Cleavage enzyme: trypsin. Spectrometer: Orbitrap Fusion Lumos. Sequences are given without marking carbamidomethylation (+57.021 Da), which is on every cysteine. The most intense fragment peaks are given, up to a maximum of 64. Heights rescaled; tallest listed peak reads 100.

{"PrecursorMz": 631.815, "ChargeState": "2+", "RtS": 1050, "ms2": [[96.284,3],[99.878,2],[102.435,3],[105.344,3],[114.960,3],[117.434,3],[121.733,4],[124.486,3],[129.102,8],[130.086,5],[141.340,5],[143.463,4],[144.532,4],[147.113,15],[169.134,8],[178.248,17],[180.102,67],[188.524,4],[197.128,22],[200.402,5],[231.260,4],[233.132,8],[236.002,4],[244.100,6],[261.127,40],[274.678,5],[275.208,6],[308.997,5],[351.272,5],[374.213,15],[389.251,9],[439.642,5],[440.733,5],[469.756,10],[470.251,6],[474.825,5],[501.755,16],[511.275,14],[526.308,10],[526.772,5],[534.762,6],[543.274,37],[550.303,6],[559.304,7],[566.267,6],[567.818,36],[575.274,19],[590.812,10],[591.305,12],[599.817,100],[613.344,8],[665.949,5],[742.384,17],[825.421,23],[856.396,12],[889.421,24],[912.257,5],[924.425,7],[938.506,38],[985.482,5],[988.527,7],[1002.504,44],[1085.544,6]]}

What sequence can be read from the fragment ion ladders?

For the precursor at m/z 631.815 in charge state 2+, the neutral mass is 1261.615 Da.

y ladder as read from the C-terminus, with water plus a proton (19.018) as the base:
y1 147.113: +128.095 = K
y2 275.208: +128.095 = K
y3 389.251: +114.043 = N
y4 526.308: +137.057 = H
y5 613.344: +87.036 = S
y6 742.384: +129.040 = E
y7 889.421: +147.037 = M(+15.99)
y8 1002.504: +113.083 = L/I
Spacing between the final y ion and MH+: 260.12 = a gap (could be L/I + M(+15.99), or P + Y, in either order)

b series, read from the N-terminus, beginning at a proton (1.007):
b2 261.127: +260.120 = a gap (could be L/I + M(+15.99), or P + Y, in either order)
b3 374.213: +113.086 = L/I

Combined: {260.120}LM(+15.99)ESHNKK. These steps give only the mass of each gap. L = Leu or Ile.

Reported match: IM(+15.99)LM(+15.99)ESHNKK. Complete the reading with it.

- IM(+15.99): calculated 260.119, observed 260.120
The whole peptide comes to 1261.616 Da, against 1261.615 measured.

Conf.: 0.99
What each peak is:
147.113,y1
275.208,y2
389.251,y3
526.308,y4
613.344,y5
742.384,y6
889.421,y7
1002.504,y8
501.755,y8^2
575.274,y9^2
261.127,b2
374.213,b3
129.102,y1-H2O
130.086,y1-NH3
825.421,y7-CH4SO
938.506,y8-CH4SO
985.482,y8-NH3
469.756,y8-CH4SO^2
1085.544,y9-CH4SO
543.274,y9-CH4SO^2
566.267,y9-H2O^2
197.128,b2-CH4SO
924.425,b8-CH4SO
233.132,a2
599.817,p-CH4SO^2